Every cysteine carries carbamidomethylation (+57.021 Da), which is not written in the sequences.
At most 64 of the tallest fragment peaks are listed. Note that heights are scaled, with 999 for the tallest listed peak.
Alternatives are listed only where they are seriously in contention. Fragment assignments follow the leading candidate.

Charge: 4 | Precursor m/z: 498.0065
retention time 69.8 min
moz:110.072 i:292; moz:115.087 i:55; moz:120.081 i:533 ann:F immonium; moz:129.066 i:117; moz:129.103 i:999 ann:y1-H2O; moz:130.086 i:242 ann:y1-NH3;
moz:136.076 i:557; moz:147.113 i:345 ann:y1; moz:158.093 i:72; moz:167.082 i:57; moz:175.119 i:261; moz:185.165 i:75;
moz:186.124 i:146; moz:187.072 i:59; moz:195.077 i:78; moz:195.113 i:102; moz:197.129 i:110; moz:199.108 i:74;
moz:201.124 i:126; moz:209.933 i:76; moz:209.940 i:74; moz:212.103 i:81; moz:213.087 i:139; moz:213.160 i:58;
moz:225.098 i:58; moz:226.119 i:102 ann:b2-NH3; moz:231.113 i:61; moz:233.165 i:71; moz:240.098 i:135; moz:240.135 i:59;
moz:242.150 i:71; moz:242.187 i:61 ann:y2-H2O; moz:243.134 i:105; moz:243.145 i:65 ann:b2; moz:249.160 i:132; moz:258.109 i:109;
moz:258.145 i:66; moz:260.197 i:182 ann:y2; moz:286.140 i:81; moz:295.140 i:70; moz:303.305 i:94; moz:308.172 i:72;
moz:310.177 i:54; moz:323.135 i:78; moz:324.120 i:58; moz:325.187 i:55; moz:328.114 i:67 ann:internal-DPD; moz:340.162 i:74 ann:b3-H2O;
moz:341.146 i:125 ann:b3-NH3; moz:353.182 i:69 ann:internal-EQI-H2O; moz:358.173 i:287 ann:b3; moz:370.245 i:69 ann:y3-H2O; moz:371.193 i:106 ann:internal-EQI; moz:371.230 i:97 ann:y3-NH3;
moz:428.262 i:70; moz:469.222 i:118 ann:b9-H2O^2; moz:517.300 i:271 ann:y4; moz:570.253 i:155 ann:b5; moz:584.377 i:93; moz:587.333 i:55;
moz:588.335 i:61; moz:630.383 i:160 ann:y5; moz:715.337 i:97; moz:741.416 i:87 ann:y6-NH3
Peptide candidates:
- KNDPDAGKEFEQIEQLK [fairly confident]
Bonds covered: 7 of 16
Species: Mus musculus
Observed mass: 1987.997 Da

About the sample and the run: The sample under study is from Mus musculus. Proteolysis was carried out with trypsin. Recorded with HCD fragmentation (instrument: Q Exactive HF).